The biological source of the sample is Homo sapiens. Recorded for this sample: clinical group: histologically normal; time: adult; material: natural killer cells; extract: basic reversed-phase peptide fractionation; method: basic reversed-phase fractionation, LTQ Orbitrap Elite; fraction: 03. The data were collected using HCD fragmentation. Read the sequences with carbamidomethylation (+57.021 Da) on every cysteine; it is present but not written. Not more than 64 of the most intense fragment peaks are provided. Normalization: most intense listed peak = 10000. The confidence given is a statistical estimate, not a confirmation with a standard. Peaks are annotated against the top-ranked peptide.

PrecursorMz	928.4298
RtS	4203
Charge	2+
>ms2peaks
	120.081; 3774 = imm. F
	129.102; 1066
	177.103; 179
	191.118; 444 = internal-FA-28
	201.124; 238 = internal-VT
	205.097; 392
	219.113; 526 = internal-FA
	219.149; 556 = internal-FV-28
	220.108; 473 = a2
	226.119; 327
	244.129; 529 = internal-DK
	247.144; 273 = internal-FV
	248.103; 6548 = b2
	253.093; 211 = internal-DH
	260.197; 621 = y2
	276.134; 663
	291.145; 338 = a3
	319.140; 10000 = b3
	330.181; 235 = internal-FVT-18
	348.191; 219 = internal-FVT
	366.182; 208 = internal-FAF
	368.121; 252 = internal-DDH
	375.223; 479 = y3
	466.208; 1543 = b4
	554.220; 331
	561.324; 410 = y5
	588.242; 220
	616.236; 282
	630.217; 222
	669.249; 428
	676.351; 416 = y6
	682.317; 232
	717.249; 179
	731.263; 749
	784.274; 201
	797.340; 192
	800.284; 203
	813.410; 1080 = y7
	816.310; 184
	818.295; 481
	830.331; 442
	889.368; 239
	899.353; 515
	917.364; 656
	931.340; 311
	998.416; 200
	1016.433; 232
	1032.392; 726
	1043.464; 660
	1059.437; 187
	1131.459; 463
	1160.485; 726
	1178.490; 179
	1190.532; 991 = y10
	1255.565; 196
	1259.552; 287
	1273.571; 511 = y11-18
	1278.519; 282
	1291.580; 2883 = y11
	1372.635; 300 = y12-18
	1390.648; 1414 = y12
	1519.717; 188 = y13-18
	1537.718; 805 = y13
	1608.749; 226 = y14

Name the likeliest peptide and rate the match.
(+43.01)-GFAFVTFDDHDSVDKI
Estimated probability: 0.99

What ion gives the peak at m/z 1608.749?
The m/z 1608.749 peak is y14, meaning the last 14 residues (AFVTFDDHDSVDKI), charge 1+.